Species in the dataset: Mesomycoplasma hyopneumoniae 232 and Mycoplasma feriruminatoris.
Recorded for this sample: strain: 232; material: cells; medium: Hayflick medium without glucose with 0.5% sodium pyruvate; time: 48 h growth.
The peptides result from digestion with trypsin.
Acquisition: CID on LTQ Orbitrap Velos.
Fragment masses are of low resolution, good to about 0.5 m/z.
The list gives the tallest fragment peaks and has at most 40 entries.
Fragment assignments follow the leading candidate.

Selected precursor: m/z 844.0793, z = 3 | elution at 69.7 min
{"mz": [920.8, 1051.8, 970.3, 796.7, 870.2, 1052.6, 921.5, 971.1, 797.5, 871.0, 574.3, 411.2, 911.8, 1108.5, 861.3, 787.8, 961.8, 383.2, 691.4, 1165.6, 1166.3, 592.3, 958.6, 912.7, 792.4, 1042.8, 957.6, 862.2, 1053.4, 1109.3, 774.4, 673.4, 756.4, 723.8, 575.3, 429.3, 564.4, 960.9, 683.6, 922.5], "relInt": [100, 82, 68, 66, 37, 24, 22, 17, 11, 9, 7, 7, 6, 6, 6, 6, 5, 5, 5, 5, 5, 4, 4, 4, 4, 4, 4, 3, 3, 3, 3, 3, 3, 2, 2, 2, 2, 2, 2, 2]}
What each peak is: 411.2 is b4-H2O, 429.3 is b4, 592.3 is b5, 673.4 is b6-H2O, 683.6 is y11++, 691.4 is b6, 774.4 is b7-H2O, 792.4 is b7, 796.7 is y13++, 870.2 is y14++, 920.8 is y15++, 970.3 is y16++, 1051.8 is y17++
Candidate peptides:
1) EADIYVTFPENYQVHTYANKK, probability 0.90
Mods: none; Precursor mass error: -0.6 ppm; Intensity explained: 69%; Bonds covered: 6 of 20; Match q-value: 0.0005; Precursor neutral mass: 2529.216 Da